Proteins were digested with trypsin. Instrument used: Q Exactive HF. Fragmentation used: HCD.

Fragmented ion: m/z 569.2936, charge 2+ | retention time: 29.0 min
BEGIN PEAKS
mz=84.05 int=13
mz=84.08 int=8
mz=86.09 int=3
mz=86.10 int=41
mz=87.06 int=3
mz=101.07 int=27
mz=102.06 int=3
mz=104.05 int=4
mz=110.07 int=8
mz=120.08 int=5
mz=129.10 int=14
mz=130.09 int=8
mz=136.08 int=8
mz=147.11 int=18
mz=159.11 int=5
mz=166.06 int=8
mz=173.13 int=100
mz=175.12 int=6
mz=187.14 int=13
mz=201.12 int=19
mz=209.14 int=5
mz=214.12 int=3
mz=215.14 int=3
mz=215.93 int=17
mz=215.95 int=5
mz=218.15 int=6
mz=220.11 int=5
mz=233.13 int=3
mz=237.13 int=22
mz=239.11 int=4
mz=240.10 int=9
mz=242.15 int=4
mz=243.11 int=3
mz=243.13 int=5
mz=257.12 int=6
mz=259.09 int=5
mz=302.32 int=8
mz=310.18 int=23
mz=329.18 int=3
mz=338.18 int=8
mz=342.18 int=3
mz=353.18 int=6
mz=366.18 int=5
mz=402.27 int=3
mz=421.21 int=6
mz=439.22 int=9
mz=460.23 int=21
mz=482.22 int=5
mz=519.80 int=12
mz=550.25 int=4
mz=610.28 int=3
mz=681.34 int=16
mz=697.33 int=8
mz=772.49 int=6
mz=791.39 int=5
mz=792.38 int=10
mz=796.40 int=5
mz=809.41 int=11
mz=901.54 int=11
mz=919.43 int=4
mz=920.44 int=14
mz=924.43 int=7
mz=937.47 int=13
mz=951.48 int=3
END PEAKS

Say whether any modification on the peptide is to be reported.
None.

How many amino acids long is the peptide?
9 amino acid residues.

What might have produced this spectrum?
SLQQLEEYK
Probability: 0.99

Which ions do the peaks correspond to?
147.11 = y1 +K | 310.18 = y2 +Y | 439.22 = y3 +E | 681.34 = y5 +LE | 809.41 = y6 +Q | 937.47 = y7 +Q | 201.12 = b2 +SL | 329.18 = b3 +Q | 129.10 = y1-H2O | 130.09 = y1-NH3 | 421.21 = y3-H2O | 550.25 = y4-H2O | 791.39 = y6-H2O | 792.38 = y6-NH3 | 920.44 = y7-NH3 | 460.23 = y7-H2O(2+) | 173.13 = a2 | 215.14 = internal LE-CO | 242.15 = internal LQ | 243.13 = internal LE | 257.12 = internal QQ | 259.09 = internal EE | 84.05 = imm E-H2O | 84.08 = imm K-NH3 | 86.10 = imm L/I | 101.07 = imm Q | 102.06 = imm E | 136.08 = imm Y

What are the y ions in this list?
y1, y2, y3, y5, y6 and y7.

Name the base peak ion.
At m/z 173.13 the ion is a2, which denotes the first 2 residues (SL), charge 1+, minus CO.

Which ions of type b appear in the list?
b2 and b3.

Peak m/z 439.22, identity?
m/z 439.22 is due to y3, that is, the last 3 residues (EYK), charge 1+.